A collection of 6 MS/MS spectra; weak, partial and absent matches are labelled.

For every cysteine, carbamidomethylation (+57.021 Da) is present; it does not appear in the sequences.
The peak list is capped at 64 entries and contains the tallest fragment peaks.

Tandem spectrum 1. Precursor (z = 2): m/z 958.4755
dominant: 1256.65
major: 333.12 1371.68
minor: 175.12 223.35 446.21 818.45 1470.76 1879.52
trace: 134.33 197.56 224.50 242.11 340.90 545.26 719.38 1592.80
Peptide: M[+15.9949]GQLVDPFGHVWSVATR (90%)
Taxon: Nitrososphaera viennensis
Peaks accounted for: 1256.65 -> y11, 333.12 -> b3, 1371.68 -> y12, 446.21 -> b4, 818.45 -> y7, 1470.76 -> y13, 175.12 -> y1, 719.38 -> y6

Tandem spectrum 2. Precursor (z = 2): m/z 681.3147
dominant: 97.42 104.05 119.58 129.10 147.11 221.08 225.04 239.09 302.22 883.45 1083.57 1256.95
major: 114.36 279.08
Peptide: M[+15.9949]MAEAFKNFEK (55%); or MM[+15.9949]AEAFKNFEK (30%)
The doubt is over which residue is modified.
Taxon: Nitrososphaera viennensis
Peaks accounted for (best match): 147.11 -> y1, 129.10 -> y1-H2O, 1083.57 -> y9, 883.45 -> y7, 104.05 -> Imm-M, 279.08 -> b2

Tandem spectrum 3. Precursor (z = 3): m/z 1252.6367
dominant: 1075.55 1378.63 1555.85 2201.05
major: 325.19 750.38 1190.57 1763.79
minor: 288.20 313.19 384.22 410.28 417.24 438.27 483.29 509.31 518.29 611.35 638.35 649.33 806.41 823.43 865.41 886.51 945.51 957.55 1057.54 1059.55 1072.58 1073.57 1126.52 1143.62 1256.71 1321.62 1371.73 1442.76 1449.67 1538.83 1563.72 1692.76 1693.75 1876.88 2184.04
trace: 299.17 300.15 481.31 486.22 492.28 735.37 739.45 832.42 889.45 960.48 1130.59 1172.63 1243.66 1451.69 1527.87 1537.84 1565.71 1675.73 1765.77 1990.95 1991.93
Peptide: AQLAVQKFADALDAIPLNLAENAGMDPIDTMTELR (99%)
Taxon: Nitrososphaera viennensis
Peaks accounted for: 1075.55 -> y9, 2201.05 -> y20, 1555.85 -> b15, 1378.63 -> y12, 750.38 -> y6, 1190.57 -> y10, 1763.79 -> y16, 325.19 -> PLN internal, 1442.76 -> b14, 1563.72 -> y14, 1371.73 -> b13, 438.27 -> IPLN internal, 1449.67 -> y13, 865.41 -> y7, 2184.04 -> y20-NH3, 1143.62 -> b11, 1693.75 -> y15 isotope, 1321.62 -> y11, 638.35 -> PLNLAE internal, 957.55 -> b9, 288.20 -> y2, 1692.76 -> y15, 509.31 -> PLNLA internal, 384.22 -> b4, 1256.71 -> b12, 886.51 -> b8, 313.19 -> b3, 483.29 -> b5, 518.29 -> y4, 649.33 -> y5, 1876.88 -> y17, 1072.58 -> b10, 1538.83 -> b15-NH3, 1057.54 -> y9-H2O, 417.24 -> y3, 611.35 -> b6, 1675.73 -> y15-NH3, 960.48 -> y8-H2O, 1537.84 -> b15-H2O, 739.45 -> b7, 300.15 -> DAL internal, 299.17 -> AVQ internal

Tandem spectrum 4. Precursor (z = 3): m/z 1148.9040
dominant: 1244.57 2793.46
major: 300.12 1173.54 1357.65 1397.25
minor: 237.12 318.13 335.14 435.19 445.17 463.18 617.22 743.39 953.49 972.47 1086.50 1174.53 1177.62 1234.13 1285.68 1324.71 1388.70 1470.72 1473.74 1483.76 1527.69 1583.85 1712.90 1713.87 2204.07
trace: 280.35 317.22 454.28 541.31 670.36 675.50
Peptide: ESTYGNPQTIEEALAKEIILASNNDMASHAVK (90%)
Taxon: Nitrososphaera viennensis
Peaks accounted for: 2793.46 -> y26, 1244.57 -> y12, 1357.65 -> y13, 1173.54 -> y11, 1397.25 -> y26++, 300.12 -> b3-H2O, 1470.72 -> y14, 1086.50 -> y10, 1388.70 -> y26-NH3++, 972.47 -> y9, 335.14 -> YGN internal, 1177.62 -> y22++, 1583.85 -> y15, 743.39 -> y7, 463.18 -> b4-H2O, 1473.74 -> y28-H2O++, 318.13 -> b3, 1712.90 -> y16, 1234.13 -> y23++, 454.28 -> y4, 317.22 -> y3, 541.31 -> y5

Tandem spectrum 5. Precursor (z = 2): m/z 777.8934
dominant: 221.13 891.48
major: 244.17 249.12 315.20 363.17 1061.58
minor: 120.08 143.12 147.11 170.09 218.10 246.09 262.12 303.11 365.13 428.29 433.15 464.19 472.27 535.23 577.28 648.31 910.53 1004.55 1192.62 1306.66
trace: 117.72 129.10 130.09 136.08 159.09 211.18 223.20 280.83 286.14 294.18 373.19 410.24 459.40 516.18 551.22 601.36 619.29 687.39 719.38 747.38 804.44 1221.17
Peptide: TFNMGIGFCVIAPK (99%)
Taxon: Nitrososphaera viennensis
Peaks accounted for: 221.13 -> a2, 891.48 -> y8, 244.17 -> y2, 249.12 -> b2, 363.17 -> b3, 1061.58 -> y10, 315.20 -> y3, 246.09 -> NM internal, 120.08 -> Imm-F, 147.11 -> y1, 303.11 -> NMG internal, 1306.66 -> y12, 1192.62 -> y11, 218.10 -> NM-CO internal, 464.19 -> GFCV internal, 1004.55 -> y9, 428.29 -> y4, 262.12 -> FN internal, 365.13 -> GFC internal, 551.22 -> b5, 129.10 -> y1-H2O, 373.19 -> CVI internal, 687.39 -> y6, 130.09 -> y1-NH3

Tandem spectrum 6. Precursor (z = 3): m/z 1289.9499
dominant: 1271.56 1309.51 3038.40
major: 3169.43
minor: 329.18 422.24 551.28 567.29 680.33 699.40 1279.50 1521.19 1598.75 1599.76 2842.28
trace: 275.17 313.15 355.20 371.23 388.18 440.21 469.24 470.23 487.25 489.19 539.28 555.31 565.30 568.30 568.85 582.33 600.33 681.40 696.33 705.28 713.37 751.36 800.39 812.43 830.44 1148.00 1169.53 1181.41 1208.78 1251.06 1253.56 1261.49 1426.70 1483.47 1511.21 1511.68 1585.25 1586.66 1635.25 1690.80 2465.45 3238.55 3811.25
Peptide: VLGTTQVMPVENVYNFGGFTDGDRCVFLAEEFGAK (90%)
Taxon: Nitrososphaera viennensis
Peaks accounted for: 3038.40 -> y27, 3169.43 -> y28, 699.40 -> b7, 2842.28 -> y25, 1598.75 -> y14, 680.33 -> y6, 551.28 -> y5, 329.18 -> TQV internal, 422.24 -> y4, 582.33 -> b6-H2O, 681.40 -> b7-H2O, 751.36 -> y7, 275.17 -> y3, 371.23 -> b4, 539.28 -> PVENV internal, 600.33 -> b6, 1426.70 -> y12, 812.43 -> b8-H2O, 830.44 -> b8, 440.21 -> PVEN internal, 388.18 -> GTTQ internal

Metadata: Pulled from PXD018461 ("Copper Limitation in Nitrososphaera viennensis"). The sample was taken from Nitrososphaera viennensis EN76. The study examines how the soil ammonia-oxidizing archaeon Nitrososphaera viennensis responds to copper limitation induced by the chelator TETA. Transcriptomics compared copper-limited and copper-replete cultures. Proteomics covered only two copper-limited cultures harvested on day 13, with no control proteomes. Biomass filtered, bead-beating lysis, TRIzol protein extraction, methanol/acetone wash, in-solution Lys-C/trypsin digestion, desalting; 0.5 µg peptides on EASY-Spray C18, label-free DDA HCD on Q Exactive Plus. The enzyme used for digestion was trypsin. Acquired on Q Exactive Plus. Fragments with a clear isotope pattern were recalculated as singly charged ions.